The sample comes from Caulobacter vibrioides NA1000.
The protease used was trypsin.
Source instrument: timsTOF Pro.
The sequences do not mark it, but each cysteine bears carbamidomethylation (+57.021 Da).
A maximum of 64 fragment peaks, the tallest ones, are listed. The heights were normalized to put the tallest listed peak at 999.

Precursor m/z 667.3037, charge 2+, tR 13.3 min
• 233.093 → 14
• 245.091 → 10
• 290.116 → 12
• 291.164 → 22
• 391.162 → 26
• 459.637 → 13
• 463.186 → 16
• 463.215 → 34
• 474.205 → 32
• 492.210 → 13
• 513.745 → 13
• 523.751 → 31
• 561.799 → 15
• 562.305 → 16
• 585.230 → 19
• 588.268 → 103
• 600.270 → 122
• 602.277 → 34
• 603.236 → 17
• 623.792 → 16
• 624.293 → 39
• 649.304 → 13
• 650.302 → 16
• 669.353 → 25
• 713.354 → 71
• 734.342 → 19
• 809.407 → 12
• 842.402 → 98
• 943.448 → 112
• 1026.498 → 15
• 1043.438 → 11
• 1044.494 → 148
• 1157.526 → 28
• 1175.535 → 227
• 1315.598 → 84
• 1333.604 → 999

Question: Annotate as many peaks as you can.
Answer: 291.164 = y3 +GSK | 463.215 = y5 +GD | 600.270 = y6 +H | 713.354 = y7 +I | 842.402 = y8 +E | 943.448 = y9 +T | 1044.494 = y10 +T | 1175.535 = y11 +M | 588.268 = y11++ | 623.792 = y12++ +A | 290.116 = b3 +SAM | 391.162 = b4 +T | 492.210 = b5 +T | 734.342 = b7 +EI | 1043.438 = b10 +HGD | 1026.498 = y10-H2O | 513.745 = y10-H2O++ | 1157.526 = y11-H2O | 474.205 = b5-H2O | 603.236 = b6-H2O | 1333.604 = prec | 233.093 = internal MT | 463.186 = internal MTTE

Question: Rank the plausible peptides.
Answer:
  SAMTTEIHGDGSK - 99%